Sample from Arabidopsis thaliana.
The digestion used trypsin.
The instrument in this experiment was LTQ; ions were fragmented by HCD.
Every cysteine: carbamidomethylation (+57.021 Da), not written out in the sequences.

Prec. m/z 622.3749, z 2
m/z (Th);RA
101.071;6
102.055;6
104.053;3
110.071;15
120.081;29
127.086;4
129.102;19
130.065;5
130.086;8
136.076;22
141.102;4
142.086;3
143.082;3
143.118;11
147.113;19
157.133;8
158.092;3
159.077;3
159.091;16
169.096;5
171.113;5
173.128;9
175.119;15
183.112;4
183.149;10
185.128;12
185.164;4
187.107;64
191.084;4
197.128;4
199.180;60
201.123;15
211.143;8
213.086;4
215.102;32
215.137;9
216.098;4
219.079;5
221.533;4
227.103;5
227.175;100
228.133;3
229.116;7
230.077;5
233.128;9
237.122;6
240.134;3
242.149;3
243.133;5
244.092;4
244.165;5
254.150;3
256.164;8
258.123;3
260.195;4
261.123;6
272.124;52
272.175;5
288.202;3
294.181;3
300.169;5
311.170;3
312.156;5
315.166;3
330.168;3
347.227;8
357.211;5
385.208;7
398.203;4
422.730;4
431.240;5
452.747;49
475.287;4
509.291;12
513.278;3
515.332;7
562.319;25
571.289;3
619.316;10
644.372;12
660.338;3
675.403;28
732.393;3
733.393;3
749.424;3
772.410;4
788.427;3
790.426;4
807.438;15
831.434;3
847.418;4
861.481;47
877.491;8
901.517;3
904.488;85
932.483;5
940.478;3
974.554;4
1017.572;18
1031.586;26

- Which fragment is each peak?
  [(175.119, "y1 +R"), (288.202, "y2 +L"), (515.332, "y4 +QV"), (644.372, "y5 +E"), (807.438, "y6 +Y"), (904.488, "y7 +P"), (452.747, "y7^2+"), (1017.572, "y8 +L"), (509.291, "y8^2+"), (227.175, "b2 +IL"), (158.092, "y1-NH3"), (199.180, "a2"), (101.071, "imm. Q"), (102.055, "imm. E"), (136.076, "imm. Y")]

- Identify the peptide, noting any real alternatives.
  ILLPYEQVLR
ID confidence: 99%
Likely also present: DVGLWLSQSIK, charge 2, m/z 623.35; its peaks: y1 147.113, b2 215.102, y2 260.195, b3 272.124, y3 347.227, b4 385.208, y4 475.287, y5 562.319, b5 571.289, y6 675.403, y7 861.481, y9 1031.586